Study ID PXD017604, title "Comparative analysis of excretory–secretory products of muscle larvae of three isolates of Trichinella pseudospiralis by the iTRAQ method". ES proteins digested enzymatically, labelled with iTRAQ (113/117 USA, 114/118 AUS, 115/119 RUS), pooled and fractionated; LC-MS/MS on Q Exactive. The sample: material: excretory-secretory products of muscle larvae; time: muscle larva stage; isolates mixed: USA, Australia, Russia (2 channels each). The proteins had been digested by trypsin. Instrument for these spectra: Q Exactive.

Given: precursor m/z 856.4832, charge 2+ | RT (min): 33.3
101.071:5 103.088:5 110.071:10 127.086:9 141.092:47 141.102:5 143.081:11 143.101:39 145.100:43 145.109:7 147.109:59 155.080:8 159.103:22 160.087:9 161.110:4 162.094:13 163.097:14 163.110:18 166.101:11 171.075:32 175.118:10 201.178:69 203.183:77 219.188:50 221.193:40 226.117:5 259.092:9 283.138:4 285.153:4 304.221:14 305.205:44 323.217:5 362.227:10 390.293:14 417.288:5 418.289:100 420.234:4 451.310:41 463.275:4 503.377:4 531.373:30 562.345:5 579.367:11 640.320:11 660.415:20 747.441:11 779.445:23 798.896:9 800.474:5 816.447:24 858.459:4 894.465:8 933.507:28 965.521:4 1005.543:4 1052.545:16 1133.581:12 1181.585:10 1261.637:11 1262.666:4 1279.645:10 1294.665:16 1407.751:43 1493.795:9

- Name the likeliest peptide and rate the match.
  {"(itraq8)-LLESADAEQK(itraq8)": 0.99}

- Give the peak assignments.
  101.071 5 immonium Q
103.088 5 none
110.071 10 none
127.086 9 none
141.092 47 none
141.102 5 none
143.081 11 none
143.101 39 none
145.100 43 none
145.109 7 none
147.109 59 none
155.080 8 none
159.103 22 none
160.087 9 none
161.110 4 none
162.094 13 none
163.097 14 none
163.110 18 none
166.101 11 none
171.075 32 none
175.118 10 none
201.178 69 none
203.183 77 none
219.188 50 none
221.193 40 none
226.117 5 none
259.092 9 none
283.138 4 none
285.153 4 none
304.221 14 none
305.205 44 none
323.217 5 none
362.227 10 none
390.293 14 a1
417.288 5 none
418.289 100 b1
420.234 4 none
451.310 41 y1
463.275 4 none
503.377 4 a2
531.373 30 b2
562.345 5 y2-17
579.367 11 y2
640.320 11 none
660.415 20 b3
747.441 11 b4
779.445 23 y4
798.896 9 none
800.474 5 b5-18
816.447 24 none
858.459 4 none
894.465 8 y5
933.507 28 b6
965.521 4 y6
1005.543 4 none
1052.545 16 y7
1133.581 12 b8
1181.585 10 y8
1261.637 11 b9
1262.666 4 none
1279.645 10 none
1294.665 16 y9
1407.751 43 none
1493.795 9 none

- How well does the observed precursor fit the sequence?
  The mass error is -5.5 ppm, as the calculated m/z is 856.4879.